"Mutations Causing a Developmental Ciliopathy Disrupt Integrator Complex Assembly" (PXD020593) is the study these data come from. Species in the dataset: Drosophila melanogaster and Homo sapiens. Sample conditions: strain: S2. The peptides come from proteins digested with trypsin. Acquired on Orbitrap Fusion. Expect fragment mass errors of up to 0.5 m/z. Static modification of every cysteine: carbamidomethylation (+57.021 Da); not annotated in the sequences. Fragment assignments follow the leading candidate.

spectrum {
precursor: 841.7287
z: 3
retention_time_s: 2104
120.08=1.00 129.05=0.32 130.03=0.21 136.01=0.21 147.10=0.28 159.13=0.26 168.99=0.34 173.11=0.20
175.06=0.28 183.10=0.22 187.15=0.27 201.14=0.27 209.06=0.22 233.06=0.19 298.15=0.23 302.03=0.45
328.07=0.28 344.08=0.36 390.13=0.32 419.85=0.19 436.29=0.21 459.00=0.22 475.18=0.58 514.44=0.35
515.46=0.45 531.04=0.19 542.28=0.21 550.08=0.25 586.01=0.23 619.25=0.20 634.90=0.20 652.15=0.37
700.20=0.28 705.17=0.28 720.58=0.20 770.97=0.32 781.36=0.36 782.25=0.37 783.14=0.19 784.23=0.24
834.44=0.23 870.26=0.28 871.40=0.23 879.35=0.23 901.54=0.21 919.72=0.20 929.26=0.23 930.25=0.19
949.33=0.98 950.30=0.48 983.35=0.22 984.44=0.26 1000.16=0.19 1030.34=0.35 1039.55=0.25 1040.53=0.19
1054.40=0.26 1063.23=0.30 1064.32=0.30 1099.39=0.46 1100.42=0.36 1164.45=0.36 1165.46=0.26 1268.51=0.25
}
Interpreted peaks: 175.06 [y1], 390.13 [y4], 652.15 [y6], 781.36 [y7], 949.33 [y9], 475.18 [y9(2+)], 1164.45 [y11], 209.06 [b2], 436.29 [b4], 782.25 [b7], 929.26 [b8], 1099.39 [b10], 550.08 [b10(2+)], 302.03 [y3-NH3], 120.08 [Imm-F], 783.14 [b7 isotope], 950.30 [y9 isotope], 1100.42 [b10 isotope], 1165.46 [y11 isotope]
Rank 1: AHNLADCFVAIFTNPAEFDASGR
How sure: high
Modified residues: only the fixed ones
Chemical formula: C111H163N31O35S
Monoisotopic mass: 2522.1649 Da
Mass error: -0.2 ppm
Bonds covered: 11 of 22
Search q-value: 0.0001
Protein: LP01149p (Dmel\CG12237, Q9VWF0)
Organism: Drosophila melanogaster
Precursor neutral mass: 2522.164 Da